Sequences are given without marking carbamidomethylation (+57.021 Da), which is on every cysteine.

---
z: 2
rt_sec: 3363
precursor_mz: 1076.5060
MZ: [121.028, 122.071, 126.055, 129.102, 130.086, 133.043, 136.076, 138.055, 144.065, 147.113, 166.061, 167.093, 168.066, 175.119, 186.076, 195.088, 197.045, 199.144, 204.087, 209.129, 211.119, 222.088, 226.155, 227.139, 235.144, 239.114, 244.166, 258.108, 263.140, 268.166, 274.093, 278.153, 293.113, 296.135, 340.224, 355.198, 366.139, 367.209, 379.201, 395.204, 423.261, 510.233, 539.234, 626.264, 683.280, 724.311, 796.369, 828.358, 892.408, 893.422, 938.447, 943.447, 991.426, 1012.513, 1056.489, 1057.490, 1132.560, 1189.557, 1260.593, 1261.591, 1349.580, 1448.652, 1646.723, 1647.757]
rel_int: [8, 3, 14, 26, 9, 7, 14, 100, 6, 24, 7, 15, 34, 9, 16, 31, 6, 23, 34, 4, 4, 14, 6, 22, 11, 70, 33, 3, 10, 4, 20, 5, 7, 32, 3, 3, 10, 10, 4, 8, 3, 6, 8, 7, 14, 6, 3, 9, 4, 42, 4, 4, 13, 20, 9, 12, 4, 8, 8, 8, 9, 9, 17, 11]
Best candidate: VYEAGAIVCGGHTIYDDSPK
Reliability: fairly high
Modified residues: only the fixed ones
Molecular formula: C94H142N24O32S
Theoretical neutral mass: 2150.9943 Da
Error: +1.5 ppm
Intensity explained: 23%
Bond coverage: 8 of 19
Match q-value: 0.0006
Protein match: Selenide, water dikinase (selD, Q73JP8)
Residues: 131-150
Order not shown by the fragments: V1-Y2, E3-I7, G10-H12, T13-I14, Y15-S18
Assignments:
y1-18	129.102
y1-17	130.086
imm. C(cam)	133.043
imm. Y	136.076
y1	147.113
y2-18	226.155
y2-17	227.139
a2	235.144
y2	244.166
b2	263.140
y6	724.311
y8	938.447
y9-18	1057.490
y11	1189.557
y12	1349.580
y13	1448.652

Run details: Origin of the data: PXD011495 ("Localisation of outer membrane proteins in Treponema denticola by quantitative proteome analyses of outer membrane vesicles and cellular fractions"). Sampled organism(s): Treponema denticola ATCC 35405. Experimental condition: strain: ATCC 35405. Proteolysis was carried out with trypsin. Data were collected with HCD fragmentation on Q Exactive.